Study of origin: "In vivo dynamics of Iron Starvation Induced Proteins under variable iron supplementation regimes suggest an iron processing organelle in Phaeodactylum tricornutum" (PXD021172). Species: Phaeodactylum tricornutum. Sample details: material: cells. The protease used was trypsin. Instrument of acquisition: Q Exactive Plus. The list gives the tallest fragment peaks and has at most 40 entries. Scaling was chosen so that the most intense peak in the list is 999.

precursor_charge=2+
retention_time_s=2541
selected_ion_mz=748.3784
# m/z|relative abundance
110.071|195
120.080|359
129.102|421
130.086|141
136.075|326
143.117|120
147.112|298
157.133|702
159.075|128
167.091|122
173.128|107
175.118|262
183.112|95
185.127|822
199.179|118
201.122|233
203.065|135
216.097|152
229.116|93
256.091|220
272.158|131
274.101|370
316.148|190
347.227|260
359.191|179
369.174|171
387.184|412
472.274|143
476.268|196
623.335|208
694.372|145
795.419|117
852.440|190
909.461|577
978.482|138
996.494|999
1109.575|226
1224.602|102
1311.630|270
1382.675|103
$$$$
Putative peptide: IASDLSGGTAFETVK
Confidence in the match: good, 90%
Other possibilities: none in contention
Elemental formula: C65H106N16O24 | Monoisotopic mass: 1494.7566 Da | Mass error: -9.6 ppm | Matched intensity: 87% | Source protein: Uncharacterized protein (PTTT1_LOCUS11641, A0A8J9SRN8) | Organism: Phaeodactylum tricornutum | Measured neutral mass: 1494.742 Da | Residues whose order the peaks leave open: T13-V14
Labelled peaks:
- immonium F, 120.08
- y1-18, 129.10
- y1-17, 130.09
- y1, 147.11
- a2, 157.13
- int AS, 159.08
- int LS-28, 173.13
- int LS-18, 183.11
- b2, 185.13
- int LS, 201.12
- int SD, 203.07
- int GGT, 216.10
- int DL, 229.12
- int ASD-18, 256.09
- b3, 272.16
- int ASD, 274.10
- int SDL, 316.15
- y3, 347.23
- a4, 359.19
- b4-18, 369.17
- b4, 387.18
- y4, 476.27
- y5, 623.34
- y6, 694.37
- y7, 795.42
- y8, 852.44
- y9, 909.46
- y10-18, 978.48
- y10, 996.49
- y11, 1109.58
- y12, 1224.60
- y13, 1311.63
- y14, 1382.68